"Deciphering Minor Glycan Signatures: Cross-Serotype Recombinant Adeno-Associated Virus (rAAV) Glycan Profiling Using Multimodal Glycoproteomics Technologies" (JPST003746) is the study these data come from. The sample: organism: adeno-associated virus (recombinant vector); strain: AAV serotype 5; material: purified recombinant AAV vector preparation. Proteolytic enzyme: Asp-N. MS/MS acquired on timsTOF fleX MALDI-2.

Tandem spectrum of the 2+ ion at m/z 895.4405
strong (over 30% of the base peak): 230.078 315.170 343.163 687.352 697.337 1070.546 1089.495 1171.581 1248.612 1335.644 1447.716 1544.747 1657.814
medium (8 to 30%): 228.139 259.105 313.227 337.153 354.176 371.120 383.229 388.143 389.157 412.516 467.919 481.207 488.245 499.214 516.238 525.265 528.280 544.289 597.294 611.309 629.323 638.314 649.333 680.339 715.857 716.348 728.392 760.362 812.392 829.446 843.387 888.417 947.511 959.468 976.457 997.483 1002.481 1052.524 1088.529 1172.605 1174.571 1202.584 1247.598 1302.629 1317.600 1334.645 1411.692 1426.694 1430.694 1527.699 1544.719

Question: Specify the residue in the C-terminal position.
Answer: N, that is, asparagine.

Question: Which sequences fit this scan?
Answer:
1. DGGLLSGNEKVTMQNLN	very strong, 99%

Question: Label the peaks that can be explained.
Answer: [(230.078, "b(3)"), (259.105, "internal SGN"), (343.163, "b(4)"), (388.143, "internal SGNE"), (488.245, "y(4)"), (525.265, "b(6)-H2O"), (715.857, "b(14)++"), (843.387, "b(9)"), (947.511, "y(8)"), (1052.524, "b(11)-H2O"), (1070.546, "b(11)"), (1171.581, "b(12)"), (1247.598, "y(11)"), (1302.629, "b(13)"), (1317.600, "y(12)-NH3"), (1334.645, "y(12)"), (1335.644, "y(12) 13C"), (1430.694, "b(14)"), (1447.716, "y(13)"), (1527.699, "b(15)-NH3"), (1544.747, "b(15)"), (1657.814, "b(16)")]

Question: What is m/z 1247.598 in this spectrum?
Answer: The signal at m/z 1247.598 corresponds to y(11), namely the last 11 residues (GNEKVTMQNLN), charge 1+.

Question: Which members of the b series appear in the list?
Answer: b3, b4, b9, b11, b12, b13, b14, b15 and b16.

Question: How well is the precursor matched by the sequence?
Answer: The error is -0.7 ppm relative to the theoretical m/z of 895.4411.